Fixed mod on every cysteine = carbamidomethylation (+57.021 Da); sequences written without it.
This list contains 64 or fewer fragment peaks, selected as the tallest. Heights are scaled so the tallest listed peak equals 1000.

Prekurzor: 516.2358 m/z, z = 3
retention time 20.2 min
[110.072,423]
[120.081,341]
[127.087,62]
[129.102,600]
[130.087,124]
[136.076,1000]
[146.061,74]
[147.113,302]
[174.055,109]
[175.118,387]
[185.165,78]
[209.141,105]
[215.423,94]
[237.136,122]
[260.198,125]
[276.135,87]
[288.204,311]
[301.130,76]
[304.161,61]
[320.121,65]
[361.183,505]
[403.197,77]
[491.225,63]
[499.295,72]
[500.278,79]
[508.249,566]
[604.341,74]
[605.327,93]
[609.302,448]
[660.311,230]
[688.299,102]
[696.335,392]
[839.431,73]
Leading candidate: KHYDGSYSTFGER (99%)
Modifications: none; Elemental formula: C68H95N19O23; Explained intensity: 63%; Bonds covered: 7 of 12; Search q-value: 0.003; Protein's organism: Homo sapiens; Specificity: one end was not made by the enzyme
Assignments: y1 (175.118), y2 (304.161), y3 (361.183), y4 (508.249), y5 (609.302), y6 (696.335), b6 (688.299), y4-NH3 (491.225), a6 (660.311), internal HY (301.130), immonium H (110.072), immonium F (120.081), immonium Y (136.076)

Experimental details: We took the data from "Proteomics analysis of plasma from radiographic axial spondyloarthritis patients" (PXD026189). This one is from Homo sapiens. Experimental condition: material: depleted plasma; treatment: adalimumab; clinical group: axial spondyloarthritis, non-responder. Enzyme used for proteolysis: trypsin. Which instrument? Q Exactive HF.